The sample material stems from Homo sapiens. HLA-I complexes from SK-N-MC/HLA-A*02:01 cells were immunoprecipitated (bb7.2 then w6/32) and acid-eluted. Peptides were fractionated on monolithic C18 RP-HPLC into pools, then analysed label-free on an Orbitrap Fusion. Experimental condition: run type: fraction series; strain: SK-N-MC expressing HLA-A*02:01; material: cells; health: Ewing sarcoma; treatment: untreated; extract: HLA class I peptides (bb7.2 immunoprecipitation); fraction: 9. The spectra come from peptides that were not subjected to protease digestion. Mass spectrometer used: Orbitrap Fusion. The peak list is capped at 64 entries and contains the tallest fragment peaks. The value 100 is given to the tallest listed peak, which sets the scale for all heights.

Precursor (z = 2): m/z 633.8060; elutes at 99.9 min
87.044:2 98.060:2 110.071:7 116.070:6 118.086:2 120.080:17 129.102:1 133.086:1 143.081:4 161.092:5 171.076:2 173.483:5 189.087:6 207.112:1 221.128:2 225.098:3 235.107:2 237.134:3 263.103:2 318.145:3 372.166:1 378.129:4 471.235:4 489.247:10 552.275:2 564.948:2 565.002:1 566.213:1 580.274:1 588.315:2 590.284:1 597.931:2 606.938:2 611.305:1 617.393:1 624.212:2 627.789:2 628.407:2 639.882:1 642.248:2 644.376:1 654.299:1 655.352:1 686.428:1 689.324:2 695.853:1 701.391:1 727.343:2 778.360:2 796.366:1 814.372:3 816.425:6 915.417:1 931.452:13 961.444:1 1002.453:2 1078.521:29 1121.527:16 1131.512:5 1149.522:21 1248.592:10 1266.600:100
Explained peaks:
- y1 +V, 118.086
- y4 +HSF, 489.247
- y5 +V, 588.315
- y6 +I, 701.391
- y7 +D, 816.425
- y8 +D, 931.452
- y9 +F, 1078.521
- y10²⁺ +T, 590.284
- b2 +ST, 189.087
- b5 +FDD, 566.213
- b7 +IV, 778.360
- b8 +H, 915.417
- b9 +S, 1002.453
- b10 +F, 1149.522
- y4-H2O, 471.235
- b2-H2O, 171.076
- b3-H2O, 318.145
- b10-H2O, 1131.512
- a2, 161.092
- a10, 1121.527
- precursor, 1266.600
- int(SF-CO), 207.112
- int(HS), 225.098
- int(SF), 235.107
- int(VH), 237.134
- int(FD), 263.103
- int(HSF), 372.166
- int(FDD), 378.129
- imm(H), 110.071
- imm(F), 120.080
Sequence: STFDDIVHSFV
Confidence: 0.99
Calculated monoisotopic mass: 1265.5928 Da; Mass error: +3.7 ppm; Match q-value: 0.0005; Protein match: Fatty acid synthase (FASN, P49327); Taxon: Homo sapiens; Precursor neutral mass: 1265.597 Da